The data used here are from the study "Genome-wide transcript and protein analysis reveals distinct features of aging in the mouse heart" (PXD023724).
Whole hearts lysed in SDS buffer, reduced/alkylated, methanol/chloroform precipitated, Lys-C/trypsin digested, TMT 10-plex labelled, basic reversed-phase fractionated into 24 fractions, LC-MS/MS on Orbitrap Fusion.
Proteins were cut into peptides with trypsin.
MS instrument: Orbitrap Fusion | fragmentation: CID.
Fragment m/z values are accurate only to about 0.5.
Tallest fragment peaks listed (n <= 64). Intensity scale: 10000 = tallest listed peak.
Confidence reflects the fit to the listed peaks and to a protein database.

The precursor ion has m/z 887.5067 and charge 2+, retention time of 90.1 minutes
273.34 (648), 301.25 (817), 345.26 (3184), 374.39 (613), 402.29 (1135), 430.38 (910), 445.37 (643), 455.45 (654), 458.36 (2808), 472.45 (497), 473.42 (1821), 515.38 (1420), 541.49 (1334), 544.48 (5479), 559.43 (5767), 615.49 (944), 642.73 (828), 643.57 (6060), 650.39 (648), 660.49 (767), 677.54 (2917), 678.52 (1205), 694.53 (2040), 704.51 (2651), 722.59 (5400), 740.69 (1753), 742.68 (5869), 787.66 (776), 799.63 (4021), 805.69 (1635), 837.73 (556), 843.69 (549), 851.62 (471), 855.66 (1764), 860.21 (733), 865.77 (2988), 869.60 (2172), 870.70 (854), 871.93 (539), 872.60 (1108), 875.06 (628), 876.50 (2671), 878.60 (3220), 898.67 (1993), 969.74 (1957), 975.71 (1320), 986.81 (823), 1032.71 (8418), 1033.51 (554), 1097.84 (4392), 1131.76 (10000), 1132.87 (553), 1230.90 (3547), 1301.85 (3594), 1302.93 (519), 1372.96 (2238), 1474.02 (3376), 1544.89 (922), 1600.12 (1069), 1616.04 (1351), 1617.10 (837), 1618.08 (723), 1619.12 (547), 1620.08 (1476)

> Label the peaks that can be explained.
1131.76 y10 | 1032.71 y9 | 643.57 b5 | 742.68 b6 | 544.48 b4 | 1097.84 b10 | 799.63 b7 | 1301.85 y12 | 1230.90 y11 | 1474.02 y14 | 878.60 prec-H2O(2+) | 677.54 y5 | 876.50 y7 | 1372.96 y13 | 898.67 b8 | 969.74 b9 | 473.42 b3 | 805.69 y6 | 975.71 y8 | 678.52 y5 M+1 | 402.29 b2 | 1600.12 b14 | 615.49 a5 | 642.73 y12-H2O(2+) | 301.25 b1 | 787.66 y6-H2O | 660.49 y5-NH3 | 455.45 b3-H2O | 273.34 a1 | 445.37 a3 | 374.39 a2 | 1132.87 y10 M+1 | 1302.93 y12 M+1

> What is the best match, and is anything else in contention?
(+229.16)-ATAAVVGVAQPYLER
P(correct): 99%